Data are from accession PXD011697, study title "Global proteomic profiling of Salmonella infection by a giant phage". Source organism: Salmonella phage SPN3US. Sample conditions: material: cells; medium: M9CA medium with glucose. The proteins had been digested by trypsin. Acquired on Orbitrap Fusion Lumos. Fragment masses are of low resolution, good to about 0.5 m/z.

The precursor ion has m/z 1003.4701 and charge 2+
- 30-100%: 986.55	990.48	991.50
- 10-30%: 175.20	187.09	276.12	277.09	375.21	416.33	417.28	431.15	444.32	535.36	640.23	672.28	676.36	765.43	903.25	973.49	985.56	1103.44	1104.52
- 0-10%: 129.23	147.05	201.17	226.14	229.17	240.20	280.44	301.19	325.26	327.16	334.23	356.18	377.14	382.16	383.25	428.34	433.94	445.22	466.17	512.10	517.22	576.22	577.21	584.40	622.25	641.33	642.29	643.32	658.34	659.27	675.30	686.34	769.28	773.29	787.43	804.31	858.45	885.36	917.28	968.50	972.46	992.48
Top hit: EVNGEM(+15.99)QVIPQTETDTAK (99%)
Elemental formula: C82H136N22O34S
Calculated monoisotopic mass: 2004.9310 Da
Error: -2.7 ppm
Intensity explained: 39%
Precursor neutral mass: 2004.926 Da
Assigned peaks: [(129.23, "y1-H2O"), (147.05, "y1"), (201.17, "a2 or y2-NH3"), (229.17, "b2"), (301.19, "y3-H2O"), (325.26, "b3-H2O"), (382.16, "b4-H2O"), (383.25, "b4-NH3"), (416.33, "y4-H2O"), (512.10, "b5-NH3"), (517.22, "y5-H2O"), (535.36, "y5"), (658.34, "b6-H2O"), (659.27, "b6-NH3"), (676.36, "b6"), (765.43, "y7"), (787.43, "b7-NH3"), (804.31, "b7"), (885.36, "b8-H2O"), (903.25, "b8"), (972.46, "y9-H2O"), (973.49, "y9-NH3"), (990.48, "y9"), (1103.44, "y10")]